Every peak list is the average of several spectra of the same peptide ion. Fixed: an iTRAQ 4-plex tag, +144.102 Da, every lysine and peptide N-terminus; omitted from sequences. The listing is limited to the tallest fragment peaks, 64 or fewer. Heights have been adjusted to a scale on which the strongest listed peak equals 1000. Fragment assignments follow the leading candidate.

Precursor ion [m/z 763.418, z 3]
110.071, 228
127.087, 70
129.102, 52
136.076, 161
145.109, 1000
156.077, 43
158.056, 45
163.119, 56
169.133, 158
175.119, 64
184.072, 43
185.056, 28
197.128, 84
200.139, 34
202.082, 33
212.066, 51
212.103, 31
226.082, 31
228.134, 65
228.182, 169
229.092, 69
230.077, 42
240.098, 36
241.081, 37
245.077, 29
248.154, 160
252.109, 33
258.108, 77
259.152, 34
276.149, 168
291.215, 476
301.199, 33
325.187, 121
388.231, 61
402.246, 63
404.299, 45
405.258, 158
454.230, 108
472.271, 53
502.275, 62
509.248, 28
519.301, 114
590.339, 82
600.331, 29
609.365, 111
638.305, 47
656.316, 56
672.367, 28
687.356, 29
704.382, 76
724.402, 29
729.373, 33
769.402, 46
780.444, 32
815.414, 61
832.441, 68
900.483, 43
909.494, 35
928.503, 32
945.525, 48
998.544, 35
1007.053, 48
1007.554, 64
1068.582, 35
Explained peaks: 145.109 cleaved tag, 248.154 a(1)+, 276.149 b(1)+, 291.215 y(1)+, 325.187 internal-PVQ, 388.231 y(2)-NH3+, 405.258 y(2)+, 454.230 internal-PVQE, 472.271 b(3)+, 502.275 y(3)-NH3+, 519.301 y(3)+, 590.339 y(4)+, 600.331 b(4)+, 609.365 y(8)++, 672.367 b(9)++, 687.356 y(5)-NH3+, 704.382 y(5)+, 729.373 b(5)+, 780.444 y(11)++, 815.414 y(6)-NH3+, 832.441 y(6)+, 900.483 y(13)-NH3++, 928.503 y(7)-NH3+, 945.525 y(7)+, 998.544 y(15)-NH3++, 1007.053 y(15)++, 1007.554 y(15)++ isotope
Peptide call: MPVQEINDKIQNANNK 0.99
Mods: only the fixed ones | Formula: C89[13C]9H166N27[15N]3O30S | Monoisotopic mass: 2287.2320 Da

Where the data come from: Sample origin: Plasmodium falciparum. Fragmentation: HCD.